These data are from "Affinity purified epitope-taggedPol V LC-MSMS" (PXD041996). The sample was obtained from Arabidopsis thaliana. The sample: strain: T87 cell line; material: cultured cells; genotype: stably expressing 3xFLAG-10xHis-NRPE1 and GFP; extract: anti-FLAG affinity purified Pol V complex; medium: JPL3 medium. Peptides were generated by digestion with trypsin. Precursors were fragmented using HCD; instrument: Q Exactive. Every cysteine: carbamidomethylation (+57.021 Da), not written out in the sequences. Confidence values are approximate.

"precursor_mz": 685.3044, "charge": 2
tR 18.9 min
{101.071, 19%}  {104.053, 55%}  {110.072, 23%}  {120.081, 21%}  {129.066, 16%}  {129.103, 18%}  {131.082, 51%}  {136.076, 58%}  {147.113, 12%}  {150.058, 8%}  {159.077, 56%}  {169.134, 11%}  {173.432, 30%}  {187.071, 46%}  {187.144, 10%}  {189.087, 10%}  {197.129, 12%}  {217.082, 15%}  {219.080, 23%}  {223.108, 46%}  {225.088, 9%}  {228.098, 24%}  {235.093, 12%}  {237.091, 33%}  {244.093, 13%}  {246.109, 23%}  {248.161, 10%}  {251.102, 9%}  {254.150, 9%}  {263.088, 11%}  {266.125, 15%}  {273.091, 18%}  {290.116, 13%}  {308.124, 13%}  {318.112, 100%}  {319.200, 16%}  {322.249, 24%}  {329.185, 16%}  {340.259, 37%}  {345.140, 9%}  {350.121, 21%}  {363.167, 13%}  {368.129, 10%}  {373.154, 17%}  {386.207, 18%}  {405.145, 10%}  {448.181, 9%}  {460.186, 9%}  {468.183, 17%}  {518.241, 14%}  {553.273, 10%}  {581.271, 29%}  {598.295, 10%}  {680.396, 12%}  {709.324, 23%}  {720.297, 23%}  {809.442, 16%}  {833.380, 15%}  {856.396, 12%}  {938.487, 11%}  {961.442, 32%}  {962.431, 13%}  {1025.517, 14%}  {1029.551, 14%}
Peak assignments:
518.24	y4
720.30	y6 +SD
833.38	y7 +L
961.44	y9 +GA
159.08	b2 +SA
246.11	b3 +S
363.17	y3-H2O
228.10	b3-H2O
448.18	b5-H2O
131.08	a2
290.12	internal SYG-H2O
308.12	internal SYG
329.19	internal GALS
468.18	internal SDHQ
101.07	immonium Q
110.07	immonium H
120.08	immonium F
136.08	immonium Y
First choice: SASYGALSDHQFS, confident, 99%
Modified residues: none
Molecular formula: C59H84N16O22
Calculated mass: 1368.5946 Da
Bonds covered: 6 of 12
Measured neutral mass: 1368.594 Da
Specificity: one end was not made by the enzyme
Order not fixed by the main ion series: S1-A2, G5-A6, S8-D9, H10-S13